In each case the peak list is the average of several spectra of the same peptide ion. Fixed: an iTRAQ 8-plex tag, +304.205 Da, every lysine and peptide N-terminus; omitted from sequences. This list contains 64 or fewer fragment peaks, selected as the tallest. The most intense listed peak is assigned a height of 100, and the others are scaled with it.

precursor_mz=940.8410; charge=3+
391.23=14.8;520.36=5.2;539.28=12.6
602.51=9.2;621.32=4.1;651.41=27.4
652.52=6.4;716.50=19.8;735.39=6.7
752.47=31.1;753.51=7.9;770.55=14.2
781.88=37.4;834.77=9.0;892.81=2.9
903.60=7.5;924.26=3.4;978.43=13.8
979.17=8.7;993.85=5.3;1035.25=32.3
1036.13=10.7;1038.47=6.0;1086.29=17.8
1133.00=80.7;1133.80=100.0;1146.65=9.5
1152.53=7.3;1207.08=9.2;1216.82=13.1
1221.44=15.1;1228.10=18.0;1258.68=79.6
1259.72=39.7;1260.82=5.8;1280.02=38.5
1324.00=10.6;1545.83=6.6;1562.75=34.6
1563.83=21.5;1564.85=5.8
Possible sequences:
  LALNPFGQIPALEDGDLTLFESR - probable, 90%
PTMs: only the fixed ones
Theoretical neutral mass: 2819.5012 Da
Intensity explained: 59%
Bonds covered: 12 of 22
Source protein: Glutathione S-transferase F8, chloroplastic (GSTF8, Q96266)
Protein's organism: Arabidopsis thaliana
Stretches of unproven order: L1-L3, P5-I9, P10-L12, G15-D16, L19-F20
Peak annotations: 1258.68 b9, 1259.72 b9 isotope, 1280.02 b21^2+, 781.88 y14^2+, 1562.75 y14, 1035.25 b17^2+, 752.47 y6, 651.41 y5, 1563.83 y14 isotope, 716.50 b4, 391.23 y3, 770.55 b12^2+, 978.43 b16^2+, 1324.00 b22^2+, 602.51 b3, 834.77 b13^2+, 753.51 y6 isotope, 1152.53 y10, 735.39 y6-NH3, 1545.83 y14-NH3, 652.52 y5 isotope, 520.36 y4-H2O, 892.81 b14^2+

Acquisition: The sample was sourced from Arabidopsis thaliana. Fragmentation: CID. Fragments were measured at unit resolution, so match them within 0.5 m/z.